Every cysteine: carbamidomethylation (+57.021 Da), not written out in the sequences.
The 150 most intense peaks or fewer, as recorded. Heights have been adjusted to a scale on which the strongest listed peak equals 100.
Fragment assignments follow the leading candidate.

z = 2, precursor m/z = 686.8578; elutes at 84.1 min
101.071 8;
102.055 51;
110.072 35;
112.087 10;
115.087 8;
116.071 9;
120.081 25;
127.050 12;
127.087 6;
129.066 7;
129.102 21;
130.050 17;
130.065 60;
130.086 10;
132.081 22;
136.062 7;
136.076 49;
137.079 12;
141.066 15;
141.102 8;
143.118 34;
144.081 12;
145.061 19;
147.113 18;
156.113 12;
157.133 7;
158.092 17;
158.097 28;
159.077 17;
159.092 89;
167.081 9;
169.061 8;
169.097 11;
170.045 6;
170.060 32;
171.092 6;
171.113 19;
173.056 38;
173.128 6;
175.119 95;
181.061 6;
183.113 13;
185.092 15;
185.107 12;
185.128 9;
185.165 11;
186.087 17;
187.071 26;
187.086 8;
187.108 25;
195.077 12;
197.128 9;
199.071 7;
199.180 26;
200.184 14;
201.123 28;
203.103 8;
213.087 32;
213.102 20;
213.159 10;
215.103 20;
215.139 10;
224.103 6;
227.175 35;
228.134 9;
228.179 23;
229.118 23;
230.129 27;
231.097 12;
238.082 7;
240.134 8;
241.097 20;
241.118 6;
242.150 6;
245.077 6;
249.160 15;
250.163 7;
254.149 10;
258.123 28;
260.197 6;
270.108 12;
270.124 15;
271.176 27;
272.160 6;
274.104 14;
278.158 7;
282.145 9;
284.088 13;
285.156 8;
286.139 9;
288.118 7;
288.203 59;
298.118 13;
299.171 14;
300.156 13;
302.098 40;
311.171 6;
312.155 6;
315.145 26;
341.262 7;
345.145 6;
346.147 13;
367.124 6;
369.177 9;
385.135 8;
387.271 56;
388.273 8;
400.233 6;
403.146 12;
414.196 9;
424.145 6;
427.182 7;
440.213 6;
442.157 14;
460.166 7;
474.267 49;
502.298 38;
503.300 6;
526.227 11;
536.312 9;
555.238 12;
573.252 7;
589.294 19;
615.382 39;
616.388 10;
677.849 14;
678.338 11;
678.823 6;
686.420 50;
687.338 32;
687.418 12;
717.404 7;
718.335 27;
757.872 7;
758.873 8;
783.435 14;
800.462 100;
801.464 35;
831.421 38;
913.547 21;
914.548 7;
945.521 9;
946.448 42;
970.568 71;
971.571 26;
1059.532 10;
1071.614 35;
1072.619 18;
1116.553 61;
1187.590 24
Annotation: {"175.119": "y1", "288.203": "y2", "387.271": "y3", "502.298": "y4", "615.382": "y5", "800.462": "y7", "913.547": "y8", "970.568": "y9", "1071.614": "y10", "536.312": "y10^2+", "173.056": "b2", "302.098": "b3", "403.146": "b4", "460.166": "b5", "573.252": "b6", "158.092": "y1-NH3", "271.176": "y2-NH3", "783.435": "y7-NH3", "284.088": "b3-H2O", "385.135": "b4-H2O", "442.157": "b5-H2O", "555.238": "b6-H2O", "145.061": "a2", "274.104": "a3", "677.849": "parent-H2O^2+", "678.338": "parent-NH3^2+", "254.149": "int(TGL-H2O)", "270.108": "int(GET-H2O)", "272.160": "int(TGL)", "285.156": "int(GLN)", "288.118": "int(GET)", "299.171": "int(LNA)", "300.156": "int(ALD)", "414.196": "int(NALD)", "102.055": "immonium E", "112.087": "immonium R-NH3", "388.273": "y3 iso1", "503.300": "y4 iso1", "616.388": "y5 iso1", "801.464": "y7 iso1", "914.548": "y8 iso1", "971.571": "y9 iso1", "1072.619": "y10 iso1"}
What it could be:
  DGETGLNALDVIR [0.99]
Mods: none; Backbone bonds with an ion: 10 of 12; Species: Brugia malayi

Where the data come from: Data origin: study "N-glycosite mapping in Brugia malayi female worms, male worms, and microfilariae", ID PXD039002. The sample material stems from Brugia malayi. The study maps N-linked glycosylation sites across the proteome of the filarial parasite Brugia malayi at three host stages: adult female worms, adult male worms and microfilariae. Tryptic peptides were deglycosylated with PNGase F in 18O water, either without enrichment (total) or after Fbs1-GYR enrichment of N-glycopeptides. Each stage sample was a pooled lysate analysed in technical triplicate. The proteins were cleaved with trypsin. The fragmentation method was HCD, and the measurements were made on Q Exactive.